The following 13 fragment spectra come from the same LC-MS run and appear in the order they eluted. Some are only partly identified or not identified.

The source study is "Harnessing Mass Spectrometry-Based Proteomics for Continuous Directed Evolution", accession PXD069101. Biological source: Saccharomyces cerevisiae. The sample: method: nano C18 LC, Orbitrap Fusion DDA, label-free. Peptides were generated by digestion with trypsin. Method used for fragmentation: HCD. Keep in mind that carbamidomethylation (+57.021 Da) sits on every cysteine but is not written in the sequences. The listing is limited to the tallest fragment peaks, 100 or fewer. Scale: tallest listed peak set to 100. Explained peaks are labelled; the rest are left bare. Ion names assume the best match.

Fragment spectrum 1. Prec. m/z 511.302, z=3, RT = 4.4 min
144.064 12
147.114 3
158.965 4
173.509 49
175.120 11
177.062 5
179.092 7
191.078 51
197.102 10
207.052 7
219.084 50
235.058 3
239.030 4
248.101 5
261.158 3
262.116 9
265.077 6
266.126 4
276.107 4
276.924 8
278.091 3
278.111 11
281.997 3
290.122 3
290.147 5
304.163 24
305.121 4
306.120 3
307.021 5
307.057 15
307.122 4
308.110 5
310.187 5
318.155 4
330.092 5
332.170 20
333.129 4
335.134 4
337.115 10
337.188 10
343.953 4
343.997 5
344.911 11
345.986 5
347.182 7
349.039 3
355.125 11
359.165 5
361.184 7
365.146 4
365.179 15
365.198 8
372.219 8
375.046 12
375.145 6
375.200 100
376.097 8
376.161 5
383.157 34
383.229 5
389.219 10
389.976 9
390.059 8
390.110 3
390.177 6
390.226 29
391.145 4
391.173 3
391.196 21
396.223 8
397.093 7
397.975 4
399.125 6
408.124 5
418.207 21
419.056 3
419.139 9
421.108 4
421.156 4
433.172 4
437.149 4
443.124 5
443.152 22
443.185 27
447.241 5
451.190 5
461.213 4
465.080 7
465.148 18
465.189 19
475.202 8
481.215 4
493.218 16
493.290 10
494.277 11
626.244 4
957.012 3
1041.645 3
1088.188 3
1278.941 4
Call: unknown

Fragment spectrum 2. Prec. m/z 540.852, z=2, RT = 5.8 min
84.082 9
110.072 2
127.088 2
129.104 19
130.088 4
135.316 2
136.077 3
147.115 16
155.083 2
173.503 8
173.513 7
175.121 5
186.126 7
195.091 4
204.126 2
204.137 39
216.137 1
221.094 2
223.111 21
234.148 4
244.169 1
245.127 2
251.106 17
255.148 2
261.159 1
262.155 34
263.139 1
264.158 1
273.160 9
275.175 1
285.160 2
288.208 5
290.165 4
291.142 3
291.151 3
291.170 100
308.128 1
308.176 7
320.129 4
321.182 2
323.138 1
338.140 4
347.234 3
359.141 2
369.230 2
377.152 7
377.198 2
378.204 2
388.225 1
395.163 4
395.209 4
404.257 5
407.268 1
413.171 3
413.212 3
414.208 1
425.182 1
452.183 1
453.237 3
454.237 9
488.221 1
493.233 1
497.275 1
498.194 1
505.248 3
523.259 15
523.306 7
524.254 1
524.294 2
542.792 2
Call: unidentified

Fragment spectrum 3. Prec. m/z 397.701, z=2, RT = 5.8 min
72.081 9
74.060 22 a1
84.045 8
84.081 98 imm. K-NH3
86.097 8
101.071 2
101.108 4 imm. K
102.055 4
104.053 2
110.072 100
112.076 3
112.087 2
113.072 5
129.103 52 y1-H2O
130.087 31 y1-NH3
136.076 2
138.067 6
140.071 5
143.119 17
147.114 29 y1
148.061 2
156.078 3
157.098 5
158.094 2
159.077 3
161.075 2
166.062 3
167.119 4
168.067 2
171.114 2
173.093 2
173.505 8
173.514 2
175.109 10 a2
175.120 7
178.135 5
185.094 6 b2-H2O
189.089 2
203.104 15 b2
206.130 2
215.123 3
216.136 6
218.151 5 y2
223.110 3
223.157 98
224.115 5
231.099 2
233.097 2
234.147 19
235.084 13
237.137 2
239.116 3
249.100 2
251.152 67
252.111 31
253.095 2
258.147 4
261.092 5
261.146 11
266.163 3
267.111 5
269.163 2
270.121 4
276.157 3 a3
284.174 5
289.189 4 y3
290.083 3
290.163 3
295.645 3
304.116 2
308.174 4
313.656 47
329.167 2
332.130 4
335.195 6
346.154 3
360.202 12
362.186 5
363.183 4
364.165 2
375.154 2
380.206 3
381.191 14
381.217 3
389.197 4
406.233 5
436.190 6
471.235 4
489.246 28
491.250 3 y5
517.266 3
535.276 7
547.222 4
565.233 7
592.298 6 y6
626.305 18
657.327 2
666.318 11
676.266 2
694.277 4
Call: TTTSDAAK (strong)

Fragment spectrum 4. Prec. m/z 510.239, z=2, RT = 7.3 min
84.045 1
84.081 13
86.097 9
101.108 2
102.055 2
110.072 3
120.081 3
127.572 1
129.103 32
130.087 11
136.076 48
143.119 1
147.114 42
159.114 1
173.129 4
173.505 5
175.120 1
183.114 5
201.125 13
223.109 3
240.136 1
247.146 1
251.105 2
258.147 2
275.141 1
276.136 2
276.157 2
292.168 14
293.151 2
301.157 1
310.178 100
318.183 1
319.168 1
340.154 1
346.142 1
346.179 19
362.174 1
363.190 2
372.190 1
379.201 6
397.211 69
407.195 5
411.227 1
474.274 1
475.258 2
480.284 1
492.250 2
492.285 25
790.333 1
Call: no peptide assigned

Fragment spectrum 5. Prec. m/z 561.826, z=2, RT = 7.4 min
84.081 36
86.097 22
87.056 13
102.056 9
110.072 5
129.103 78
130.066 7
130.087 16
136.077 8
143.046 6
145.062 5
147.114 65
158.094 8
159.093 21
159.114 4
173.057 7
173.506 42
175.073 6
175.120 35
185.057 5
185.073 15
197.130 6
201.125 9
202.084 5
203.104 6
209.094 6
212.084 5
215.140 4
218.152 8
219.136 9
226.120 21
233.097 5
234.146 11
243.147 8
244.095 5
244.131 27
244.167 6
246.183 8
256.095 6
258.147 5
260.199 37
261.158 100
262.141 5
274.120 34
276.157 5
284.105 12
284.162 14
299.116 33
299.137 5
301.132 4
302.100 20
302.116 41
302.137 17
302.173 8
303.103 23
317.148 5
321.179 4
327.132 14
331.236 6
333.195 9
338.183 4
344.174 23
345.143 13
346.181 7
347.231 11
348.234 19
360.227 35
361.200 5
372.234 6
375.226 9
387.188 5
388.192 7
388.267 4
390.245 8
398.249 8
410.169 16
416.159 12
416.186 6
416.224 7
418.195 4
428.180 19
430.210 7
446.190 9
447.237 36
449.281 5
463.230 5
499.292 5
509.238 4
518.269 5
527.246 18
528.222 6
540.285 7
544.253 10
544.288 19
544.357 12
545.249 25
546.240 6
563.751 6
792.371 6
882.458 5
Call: not identified

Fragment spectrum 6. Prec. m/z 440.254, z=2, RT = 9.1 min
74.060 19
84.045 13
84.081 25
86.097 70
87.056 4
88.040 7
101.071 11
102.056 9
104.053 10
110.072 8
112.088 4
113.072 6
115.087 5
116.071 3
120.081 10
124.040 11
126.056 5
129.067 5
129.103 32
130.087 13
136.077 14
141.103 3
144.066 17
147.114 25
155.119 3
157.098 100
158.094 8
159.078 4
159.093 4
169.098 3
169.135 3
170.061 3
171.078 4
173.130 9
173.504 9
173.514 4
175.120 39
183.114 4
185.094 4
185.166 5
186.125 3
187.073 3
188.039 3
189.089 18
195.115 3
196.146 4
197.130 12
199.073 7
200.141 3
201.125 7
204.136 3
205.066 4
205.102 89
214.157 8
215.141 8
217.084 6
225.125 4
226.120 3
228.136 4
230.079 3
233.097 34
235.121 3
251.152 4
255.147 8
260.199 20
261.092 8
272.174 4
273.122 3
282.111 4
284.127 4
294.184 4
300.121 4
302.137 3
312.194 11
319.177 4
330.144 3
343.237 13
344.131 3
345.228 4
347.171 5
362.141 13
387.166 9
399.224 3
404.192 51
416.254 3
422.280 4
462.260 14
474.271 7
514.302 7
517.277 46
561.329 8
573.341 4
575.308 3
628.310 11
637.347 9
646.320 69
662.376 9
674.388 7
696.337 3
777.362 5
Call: none found

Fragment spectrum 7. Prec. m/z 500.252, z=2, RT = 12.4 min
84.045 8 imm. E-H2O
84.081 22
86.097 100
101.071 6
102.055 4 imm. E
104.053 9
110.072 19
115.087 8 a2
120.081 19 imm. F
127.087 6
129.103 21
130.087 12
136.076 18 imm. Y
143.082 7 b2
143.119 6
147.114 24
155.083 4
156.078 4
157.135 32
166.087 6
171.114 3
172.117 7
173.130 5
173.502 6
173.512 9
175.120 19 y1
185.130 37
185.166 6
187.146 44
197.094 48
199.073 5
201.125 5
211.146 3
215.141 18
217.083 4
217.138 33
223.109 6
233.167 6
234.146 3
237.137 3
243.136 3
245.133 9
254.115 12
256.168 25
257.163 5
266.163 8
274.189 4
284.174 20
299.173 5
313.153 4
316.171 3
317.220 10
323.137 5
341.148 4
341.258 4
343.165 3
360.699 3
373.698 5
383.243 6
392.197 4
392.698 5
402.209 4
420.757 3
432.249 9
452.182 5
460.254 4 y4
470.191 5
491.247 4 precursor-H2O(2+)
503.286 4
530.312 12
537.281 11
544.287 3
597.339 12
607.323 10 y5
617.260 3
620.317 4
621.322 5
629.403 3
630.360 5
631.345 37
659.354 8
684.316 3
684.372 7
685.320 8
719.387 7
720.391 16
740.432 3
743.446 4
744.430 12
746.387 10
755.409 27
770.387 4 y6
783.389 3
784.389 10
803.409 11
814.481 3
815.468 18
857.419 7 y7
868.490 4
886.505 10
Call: AASYFVGER (strong)

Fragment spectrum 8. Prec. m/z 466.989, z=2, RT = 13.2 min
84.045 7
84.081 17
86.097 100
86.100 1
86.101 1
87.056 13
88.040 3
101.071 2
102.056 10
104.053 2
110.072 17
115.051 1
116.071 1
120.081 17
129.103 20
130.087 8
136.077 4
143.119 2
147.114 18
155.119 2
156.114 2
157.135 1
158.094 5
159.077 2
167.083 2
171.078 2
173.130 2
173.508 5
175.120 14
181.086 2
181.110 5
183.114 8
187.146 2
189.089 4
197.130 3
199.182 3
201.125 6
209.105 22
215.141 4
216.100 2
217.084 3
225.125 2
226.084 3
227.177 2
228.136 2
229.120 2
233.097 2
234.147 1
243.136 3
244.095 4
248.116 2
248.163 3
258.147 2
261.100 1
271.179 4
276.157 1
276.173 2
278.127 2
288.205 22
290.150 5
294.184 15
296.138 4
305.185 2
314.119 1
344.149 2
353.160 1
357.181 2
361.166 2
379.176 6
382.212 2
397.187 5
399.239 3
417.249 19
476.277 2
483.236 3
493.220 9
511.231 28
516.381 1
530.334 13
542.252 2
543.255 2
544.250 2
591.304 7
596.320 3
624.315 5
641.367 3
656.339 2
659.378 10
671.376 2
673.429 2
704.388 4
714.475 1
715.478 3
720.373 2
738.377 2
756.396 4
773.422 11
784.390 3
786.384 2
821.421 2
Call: no peptide assigned

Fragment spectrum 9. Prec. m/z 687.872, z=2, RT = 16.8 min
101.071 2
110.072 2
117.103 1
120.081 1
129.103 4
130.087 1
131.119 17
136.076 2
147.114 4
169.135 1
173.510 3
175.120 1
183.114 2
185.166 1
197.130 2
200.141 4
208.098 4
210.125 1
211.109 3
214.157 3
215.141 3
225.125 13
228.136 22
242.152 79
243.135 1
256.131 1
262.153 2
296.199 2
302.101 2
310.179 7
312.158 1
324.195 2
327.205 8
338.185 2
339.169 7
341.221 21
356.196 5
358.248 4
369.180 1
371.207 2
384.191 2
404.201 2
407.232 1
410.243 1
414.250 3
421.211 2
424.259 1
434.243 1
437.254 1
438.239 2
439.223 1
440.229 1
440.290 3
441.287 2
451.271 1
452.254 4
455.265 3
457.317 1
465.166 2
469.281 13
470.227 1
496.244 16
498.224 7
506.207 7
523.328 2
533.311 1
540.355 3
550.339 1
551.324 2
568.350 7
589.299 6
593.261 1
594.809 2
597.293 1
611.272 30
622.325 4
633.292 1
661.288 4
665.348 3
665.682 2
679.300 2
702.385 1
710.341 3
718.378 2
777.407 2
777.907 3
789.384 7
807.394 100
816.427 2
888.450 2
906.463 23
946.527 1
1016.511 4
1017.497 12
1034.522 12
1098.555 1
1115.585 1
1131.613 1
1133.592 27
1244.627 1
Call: unassigned

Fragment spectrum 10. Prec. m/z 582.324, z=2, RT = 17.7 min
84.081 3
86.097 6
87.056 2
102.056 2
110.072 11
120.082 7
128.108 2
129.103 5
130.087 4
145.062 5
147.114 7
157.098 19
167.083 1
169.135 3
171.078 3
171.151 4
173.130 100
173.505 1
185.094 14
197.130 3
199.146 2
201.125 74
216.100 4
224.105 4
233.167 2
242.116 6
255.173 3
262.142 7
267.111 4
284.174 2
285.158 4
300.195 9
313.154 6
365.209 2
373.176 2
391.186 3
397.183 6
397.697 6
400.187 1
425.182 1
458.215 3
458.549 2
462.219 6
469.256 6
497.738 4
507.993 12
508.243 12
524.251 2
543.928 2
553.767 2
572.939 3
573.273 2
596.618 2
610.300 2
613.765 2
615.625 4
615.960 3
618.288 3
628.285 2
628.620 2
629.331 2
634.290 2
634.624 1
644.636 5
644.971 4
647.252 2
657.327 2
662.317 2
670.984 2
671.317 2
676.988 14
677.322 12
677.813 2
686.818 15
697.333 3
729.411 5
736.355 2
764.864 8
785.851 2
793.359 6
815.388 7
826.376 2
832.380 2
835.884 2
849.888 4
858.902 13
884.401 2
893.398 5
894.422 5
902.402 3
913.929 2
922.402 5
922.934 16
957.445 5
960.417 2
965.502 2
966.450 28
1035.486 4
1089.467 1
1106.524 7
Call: no reliable match

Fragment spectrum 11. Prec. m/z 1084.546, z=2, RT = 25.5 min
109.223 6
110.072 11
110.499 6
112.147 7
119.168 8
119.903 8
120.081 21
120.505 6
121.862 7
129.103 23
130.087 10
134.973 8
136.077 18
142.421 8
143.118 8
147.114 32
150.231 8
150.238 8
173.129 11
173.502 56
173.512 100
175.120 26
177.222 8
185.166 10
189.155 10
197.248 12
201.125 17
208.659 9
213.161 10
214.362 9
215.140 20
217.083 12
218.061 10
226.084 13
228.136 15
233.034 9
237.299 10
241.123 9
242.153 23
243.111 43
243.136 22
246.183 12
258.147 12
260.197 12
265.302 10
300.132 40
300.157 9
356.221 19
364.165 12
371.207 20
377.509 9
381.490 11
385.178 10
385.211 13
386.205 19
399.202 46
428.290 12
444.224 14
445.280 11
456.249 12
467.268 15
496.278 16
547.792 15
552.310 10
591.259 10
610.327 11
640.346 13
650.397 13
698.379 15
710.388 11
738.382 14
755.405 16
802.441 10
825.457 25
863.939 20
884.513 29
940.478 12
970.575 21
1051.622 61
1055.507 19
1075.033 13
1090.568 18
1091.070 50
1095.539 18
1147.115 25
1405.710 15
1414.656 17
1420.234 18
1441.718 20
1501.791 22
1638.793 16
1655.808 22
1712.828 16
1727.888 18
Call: no reliable match

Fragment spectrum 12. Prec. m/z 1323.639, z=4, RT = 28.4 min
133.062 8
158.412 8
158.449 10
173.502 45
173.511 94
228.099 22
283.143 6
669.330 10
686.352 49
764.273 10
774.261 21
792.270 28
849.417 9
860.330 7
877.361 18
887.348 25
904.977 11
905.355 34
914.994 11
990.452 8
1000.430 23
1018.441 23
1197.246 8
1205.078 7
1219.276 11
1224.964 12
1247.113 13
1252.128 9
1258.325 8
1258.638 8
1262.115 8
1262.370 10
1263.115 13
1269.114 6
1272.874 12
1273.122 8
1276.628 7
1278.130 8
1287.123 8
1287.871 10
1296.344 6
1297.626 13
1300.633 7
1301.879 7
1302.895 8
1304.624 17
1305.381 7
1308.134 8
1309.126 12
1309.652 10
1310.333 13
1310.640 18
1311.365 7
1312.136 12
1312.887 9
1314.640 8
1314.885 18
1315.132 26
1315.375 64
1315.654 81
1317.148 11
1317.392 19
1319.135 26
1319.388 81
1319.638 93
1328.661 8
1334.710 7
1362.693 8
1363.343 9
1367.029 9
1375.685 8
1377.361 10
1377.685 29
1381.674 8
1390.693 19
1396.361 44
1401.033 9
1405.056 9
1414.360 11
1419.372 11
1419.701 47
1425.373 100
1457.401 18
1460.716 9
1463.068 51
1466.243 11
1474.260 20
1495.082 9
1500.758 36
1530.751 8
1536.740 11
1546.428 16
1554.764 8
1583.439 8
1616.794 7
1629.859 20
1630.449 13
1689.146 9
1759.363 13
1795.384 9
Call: none found

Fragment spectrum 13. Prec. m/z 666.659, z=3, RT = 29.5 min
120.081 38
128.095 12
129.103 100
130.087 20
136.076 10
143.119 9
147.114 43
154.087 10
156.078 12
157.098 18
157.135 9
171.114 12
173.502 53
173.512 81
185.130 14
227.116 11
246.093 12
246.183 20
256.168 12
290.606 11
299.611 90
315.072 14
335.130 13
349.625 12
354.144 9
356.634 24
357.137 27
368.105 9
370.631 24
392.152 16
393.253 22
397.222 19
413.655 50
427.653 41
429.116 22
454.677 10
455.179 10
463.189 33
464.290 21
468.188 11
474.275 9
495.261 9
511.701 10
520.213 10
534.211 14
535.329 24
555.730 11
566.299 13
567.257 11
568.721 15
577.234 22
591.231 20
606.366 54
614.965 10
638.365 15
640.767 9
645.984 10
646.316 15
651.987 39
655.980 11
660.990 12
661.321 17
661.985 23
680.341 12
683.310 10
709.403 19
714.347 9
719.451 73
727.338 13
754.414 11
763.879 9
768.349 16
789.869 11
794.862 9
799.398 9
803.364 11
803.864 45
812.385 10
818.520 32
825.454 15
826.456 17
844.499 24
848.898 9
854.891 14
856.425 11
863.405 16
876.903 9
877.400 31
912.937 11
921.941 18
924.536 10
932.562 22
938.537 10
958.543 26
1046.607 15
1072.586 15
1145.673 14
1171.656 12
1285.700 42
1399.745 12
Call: unassigned